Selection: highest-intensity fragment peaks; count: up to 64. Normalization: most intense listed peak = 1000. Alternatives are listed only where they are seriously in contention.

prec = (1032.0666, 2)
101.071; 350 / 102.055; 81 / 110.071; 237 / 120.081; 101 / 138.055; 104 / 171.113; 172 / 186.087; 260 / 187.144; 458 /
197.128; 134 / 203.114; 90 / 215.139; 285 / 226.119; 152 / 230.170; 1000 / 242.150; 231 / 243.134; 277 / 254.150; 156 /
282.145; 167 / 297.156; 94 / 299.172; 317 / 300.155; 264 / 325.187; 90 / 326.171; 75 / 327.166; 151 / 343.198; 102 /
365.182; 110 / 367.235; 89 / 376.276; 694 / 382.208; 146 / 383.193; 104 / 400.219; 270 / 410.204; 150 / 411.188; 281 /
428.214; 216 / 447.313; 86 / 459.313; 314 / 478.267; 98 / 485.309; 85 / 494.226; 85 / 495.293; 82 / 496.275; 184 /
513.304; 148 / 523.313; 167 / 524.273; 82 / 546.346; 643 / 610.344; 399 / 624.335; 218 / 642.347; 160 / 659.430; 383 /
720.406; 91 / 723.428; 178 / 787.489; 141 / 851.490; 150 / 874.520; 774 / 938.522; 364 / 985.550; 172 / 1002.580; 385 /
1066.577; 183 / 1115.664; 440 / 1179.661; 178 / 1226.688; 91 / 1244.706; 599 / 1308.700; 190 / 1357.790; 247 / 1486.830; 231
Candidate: TLQGLEIELQSQLSM(+15.99)K(+229.16) 75% or TIQGLEIELQSQLSM(+15.99)K(+229.16) 20%
These differ only by I and L, which have the same mass.
Measured neutral mass: 2062.119 Da
Fragment annotation under the best match: 101.071: Q immonium | 102.055: E immonium | 187.144: a2 | 197.128: b2-H2O | 215.139: b2 | 230.170: tag ion | 282.145: int. GLE-H2O | 299.172: int. LQG | 300.155: int. GLE | 325.187: b3-H2O | 326.171: b3-NH3 | 343.198: b3 | 376.276: y1 | 382.208: b4-H2O | 383.193: b4-NH3 | 400.219: b4 | 428.214: int. QGLE | 459.313: y2-CH4SO | 485.309: a5 | 495.293: b5-H2O | 496.275: b5-NH3 | 513.304: b5 | 523.313: y2 | 546.346: y3-CH4SO | 610.344: y3 | 624.335: b6-H2O | 642.347: b6 | 659.430: y4-CH4SO | 723.428: y4 | 787.489: y5-CH4SO | 851.490: y5 | 874.520: y6-CH4SO | 938.522: y6 | 1002.580: y7-CH4SO | 1066.577: y7 | 1115.664: y8-CH4SO | 1179.661: y8 | 1244.706: y9-CH4SO | 1308.700: y9 | 1357.790: y10-CH4SO | 1486.830: y11-CH4SO

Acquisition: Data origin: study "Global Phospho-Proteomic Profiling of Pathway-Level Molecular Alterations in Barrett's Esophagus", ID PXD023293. Species: Homo sapiens. Proteolysis was carried out with trypsin. Which instrument? Q Exactive HF-X. Note that fragments of known charge are reported as if singly charged.